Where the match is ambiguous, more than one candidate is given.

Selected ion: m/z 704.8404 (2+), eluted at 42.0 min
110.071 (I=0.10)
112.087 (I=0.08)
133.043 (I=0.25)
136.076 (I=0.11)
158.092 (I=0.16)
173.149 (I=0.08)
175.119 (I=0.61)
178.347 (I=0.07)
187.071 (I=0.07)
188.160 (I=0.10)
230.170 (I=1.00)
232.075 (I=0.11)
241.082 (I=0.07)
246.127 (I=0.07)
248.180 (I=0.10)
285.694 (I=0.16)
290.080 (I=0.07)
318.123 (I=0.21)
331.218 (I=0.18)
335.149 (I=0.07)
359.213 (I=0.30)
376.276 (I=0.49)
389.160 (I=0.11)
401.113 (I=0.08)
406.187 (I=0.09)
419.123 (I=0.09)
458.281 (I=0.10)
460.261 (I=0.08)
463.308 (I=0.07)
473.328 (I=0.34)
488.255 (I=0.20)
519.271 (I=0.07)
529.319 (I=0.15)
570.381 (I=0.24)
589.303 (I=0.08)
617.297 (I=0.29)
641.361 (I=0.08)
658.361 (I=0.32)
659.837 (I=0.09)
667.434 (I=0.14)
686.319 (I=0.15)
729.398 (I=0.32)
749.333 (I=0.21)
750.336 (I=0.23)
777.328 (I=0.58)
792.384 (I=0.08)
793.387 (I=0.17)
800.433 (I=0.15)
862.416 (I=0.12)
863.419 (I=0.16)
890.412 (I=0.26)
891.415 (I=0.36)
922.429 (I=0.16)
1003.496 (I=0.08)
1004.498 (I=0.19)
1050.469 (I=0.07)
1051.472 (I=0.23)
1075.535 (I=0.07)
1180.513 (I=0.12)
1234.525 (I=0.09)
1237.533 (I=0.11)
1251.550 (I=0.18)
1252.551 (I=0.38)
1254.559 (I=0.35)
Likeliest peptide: (+229.16)-EEEC(+57.02)ILAC(+57.02)R
Confidence: 0.99
Modifications: a TMT 6/10/11-plex tag on the N-terminus, carbamidomethylation on C4 and carbamidomethylation on C8 | Molecular formula: C54[13C]4H98N15[15N]O20S2 | Calculated mass: 1407.6689 Da | Precursor mass error: -1.9 ppm | Matched intensity: 45% | Bonds covered: 8 of 8 | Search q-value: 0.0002 | Taxon: Homo sapiens
Peaks accounted for: 175.119 -> y1 +R; 335.149 -> y2 +C(+57.02); 406.187 -> y3 +A; 519.271 -> y4 +L; 792.384 -> y6 +C(+57.02)I; 1050.469 -> y8 +EE; 359.213 -> b1 +(+229.16)-E; 488.255 -> b2 +E; 617.297 -> b3 +E; 777.328 -> b4 +C(+57.02); 890.412 -> b5 +I; 1003.496 -> b6 +L; 158.092 -> y1-NH3; 318.123 -> y2-NH3; 389.160 -> y3-NH3; 331.218 -> a1; 460.261 -> a2; 589.303 -> a3; 749.333 -> a4; 862.416 -> a5; 401.113 -> internal-EEC(+57.02)-H2O; 419.123 -> internal-EEC(+57.02); 112.087 -> immonium R-NH3; 133.043 -> immonium C(cam); 230.170 -> intact tag

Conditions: Organisms in this study: Homo sapiens and Mus musculus. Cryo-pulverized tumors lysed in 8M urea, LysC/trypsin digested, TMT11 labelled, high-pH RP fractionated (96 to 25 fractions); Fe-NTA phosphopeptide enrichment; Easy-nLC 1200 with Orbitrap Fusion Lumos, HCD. The protease here was trypsin. The technique used to fragment the peptides was HCD.